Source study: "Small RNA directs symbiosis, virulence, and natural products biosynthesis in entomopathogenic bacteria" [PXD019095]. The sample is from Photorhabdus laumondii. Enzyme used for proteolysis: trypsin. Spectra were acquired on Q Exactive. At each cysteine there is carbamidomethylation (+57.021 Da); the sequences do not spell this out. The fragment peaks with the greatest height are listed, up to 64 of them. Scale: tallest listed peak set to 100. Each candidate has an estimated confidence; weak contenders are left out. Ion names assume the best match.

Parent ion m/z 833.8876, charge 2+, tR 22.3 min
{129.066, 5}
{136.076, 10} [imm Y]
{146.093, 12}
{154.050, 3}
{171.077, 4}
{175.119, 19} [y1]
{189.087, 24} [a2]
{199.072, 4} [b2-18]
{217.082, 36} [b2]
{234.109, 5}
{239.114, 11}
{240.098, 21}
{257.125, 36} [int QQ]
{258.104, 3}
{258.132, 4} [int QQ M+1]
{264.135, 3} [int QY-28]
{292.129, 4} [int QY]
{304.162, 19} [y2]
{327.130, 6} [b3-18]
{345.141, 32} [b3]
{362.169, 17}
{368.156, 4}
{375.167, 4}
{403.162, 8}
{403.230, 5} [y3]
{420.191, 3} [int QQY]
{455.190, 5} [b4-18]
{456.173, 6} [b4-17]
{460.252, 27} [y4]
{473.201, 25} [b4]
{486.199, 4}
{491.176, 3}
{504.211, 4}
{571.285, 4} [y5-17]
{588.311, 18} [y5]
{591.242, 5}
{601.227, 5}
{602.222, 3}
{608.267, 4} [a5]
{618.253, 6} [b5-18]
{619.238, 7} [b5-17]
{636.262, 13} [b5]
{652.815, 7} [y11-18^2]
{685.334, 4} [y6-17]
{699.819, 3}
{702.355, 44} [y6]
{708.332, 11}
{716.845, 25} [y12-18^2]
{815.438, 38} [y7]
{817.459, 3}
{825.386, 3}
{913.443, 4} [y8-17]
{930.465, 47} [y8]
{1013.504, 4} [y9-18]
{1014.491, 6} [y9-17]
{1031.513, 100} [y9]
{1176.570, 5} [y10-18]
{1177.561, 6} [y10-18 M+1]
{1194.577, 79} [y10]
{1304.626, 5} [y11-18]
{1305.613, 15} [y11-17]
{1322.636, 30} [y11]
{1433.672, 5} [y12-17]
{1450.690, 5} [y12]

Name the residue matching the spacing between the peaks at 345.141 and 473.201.
The match is glutamine (Q): gap 128.060, residue mass 128.059.

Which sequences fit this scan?
SEQQYTDLNQGVER (prob. 99%)

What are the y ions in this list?
y1, y2, y3, y4, y5, y6, y7, y8, y9, y10, y11 and y12.

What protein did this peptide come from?
Histidinol-phosphatase (GPY51_12165, A0A6L9JS84), residues 615 to 628.